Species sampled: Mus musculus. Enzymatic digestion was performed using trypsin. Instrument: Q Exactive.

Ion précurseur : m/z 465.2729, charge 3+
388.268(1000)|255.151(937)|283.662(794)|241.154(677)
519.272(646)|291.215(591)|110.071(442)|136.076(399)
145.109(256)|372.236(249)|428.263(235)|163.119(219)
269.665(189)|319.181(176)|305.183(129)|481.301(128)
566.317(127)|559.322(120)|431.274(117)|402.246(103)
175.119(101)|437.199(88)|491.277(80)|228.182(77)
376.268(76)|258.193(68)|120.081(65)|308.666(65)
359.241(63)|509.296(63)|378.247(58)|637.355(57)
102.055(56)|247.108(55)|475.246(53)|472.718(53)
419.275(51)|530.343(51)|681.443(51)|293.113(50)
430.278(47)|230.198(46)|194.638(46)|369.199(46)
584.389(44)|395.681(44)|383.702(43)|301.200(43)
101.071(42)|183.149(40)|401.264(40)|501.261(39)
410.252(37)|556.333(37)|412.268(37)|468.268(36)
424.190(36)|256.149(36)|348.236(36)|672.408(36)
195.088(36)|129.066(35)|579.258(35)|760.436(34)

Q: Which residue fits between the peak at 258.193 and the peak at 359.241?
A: The two peaks differ by 101.048; this matches threonine (T), residue mass 101.048.

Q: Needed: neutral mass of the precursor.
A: The calculation (m/z − 1.00728) × 3 returns 1392.797 Da.

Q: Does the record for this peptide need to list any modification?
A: Yes, the peptide bears an iTRAQ 4-plex tag on the N-terminus, carbamidomethylation on C3 and an iTRAQ 4-plex tag on K10.

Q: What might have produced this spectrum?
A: {"(+144.10)-ITC(+57.02)PPPPVPK(+144.10)": 0.99}

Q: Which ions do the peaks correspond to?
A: 291.215 -> y1, 388.268 -> y2, 194.638 -> y2 2+, 584.389 -> y4, 681.443 -> y5, 258.193 -> b1, 359.241 -> b2, 519.272 -> b3, 501.261 -> b3-H2O, 230.198 -> a1, 491.277 -> a3, 145.109 -> whole tag

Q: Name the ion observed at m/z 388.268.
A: The peak at m/z 388.268 is assigned to y2, which represents the last 2 residues (PK), charge 1+.

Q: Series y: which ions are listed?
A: y1, y2, y4 and y5.

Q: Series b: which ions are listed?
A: b1, b2 and b3.